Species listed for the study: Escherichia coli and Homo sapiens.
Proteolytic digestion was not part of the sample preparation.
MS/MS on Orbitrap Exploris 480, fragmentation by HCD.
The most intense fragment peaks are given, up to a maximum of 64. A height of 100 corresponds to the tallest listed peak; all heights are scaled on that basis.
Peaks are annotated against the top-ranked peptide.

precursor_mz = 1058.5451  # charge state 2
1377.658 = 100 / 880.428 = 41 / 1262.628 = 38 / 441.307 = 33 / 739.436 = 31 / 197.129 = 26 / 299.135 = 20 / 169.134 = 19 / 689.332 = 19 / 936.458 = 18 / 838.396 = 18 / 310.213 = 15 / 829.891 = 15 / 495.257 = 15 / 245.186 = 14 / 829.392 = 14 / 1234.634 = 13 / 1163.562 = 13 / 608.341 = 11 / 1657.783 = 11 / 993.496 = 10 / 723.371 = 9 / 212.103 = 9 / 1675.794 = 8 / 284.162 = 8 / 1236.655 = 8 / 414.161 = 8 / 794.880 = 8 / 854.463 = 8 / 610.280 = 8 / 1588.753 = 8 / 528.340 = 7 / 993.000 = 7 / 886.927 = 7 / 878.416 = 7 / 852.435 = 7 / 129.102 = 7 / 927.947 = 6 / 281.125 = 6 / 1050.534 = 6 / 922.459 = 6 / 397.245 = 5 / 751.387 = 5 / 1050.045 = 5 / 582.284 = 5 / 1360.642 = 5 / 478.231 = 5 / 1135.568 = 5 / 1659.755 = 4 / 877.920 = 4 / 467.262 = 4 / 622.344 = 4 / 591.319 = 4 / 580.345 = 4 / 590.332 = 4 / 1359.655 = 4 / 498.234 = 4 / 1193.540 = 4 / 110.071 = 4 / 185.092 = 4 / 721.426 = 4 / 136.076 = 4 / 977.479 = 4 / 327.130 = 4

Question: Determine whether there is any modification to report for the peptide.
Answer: No reportable modification.

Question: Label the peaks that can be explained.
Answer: y2+ at 245.186; y4+ at 441.307; y5+ at 528.340; y7+ at 739.436; y8+ at 854.463; y11+ at 1236.655; b6+ at 622.344; b7+ at 751.387; b8+ at 880.428; b9+ at 977.479; b10+ at 1163.562; b10++ at 582.284; b11+ at 1262.628; b12+ at 1377.658; b12++ at 689.332; b14+ at 1588.753; b14++ at 794.880; b15+ at 1675.794; b15++ at 838.396; b16++ at 886.927; b17++ at 936.458; b18++ at 993.000; y7-H2O+ at 721.426; b12-H2O+ at 1359.655; b12-NH3+ at 1360.642; b15-H2O+ at 1657.783; b15-H2O++ at 829.392; b15-NH3++ at 829.891; b16-H2O++ at 877.920; b16-NH3++ at 878.416; b17-NH3++ at 927.947; a8+ at 852.435; a10+ at 1135.568; a11+ at 1234.634; internal-PV-CO at 169.134; internal-SP at 185.092; internal-PV at 197.129; internal-PN at 212.103; internal-PNS-H2O at 281.125; internal-SPV at 284.162; internal-PNS at 299.135; internal-PVL at 310.213; internal-DPN at 327.130; internal-SPVL at 397.245; internal-DPNS at 414.161; internal-PNSPV at 495.257; internal-PWVD at 498.234; internal-PNSPVL at 608.341; Imm-H at 110.071; b18++ M+1 at 993.496

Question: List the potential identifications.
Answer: ALGSHREEPWVDPNSPVLL
Match probability: 99%

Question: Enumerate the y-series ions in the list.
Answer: y2, y4, y5, y7, y8 and y11.

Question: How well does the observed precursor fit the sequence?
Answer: Compared with the calculated m/z (1058.5447), the error amounts to +0.4 ppm.

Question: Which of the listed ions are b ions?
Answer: b6, b7, b8, b9, b10, b11, b12, b14, b15, b16, b17 and b18.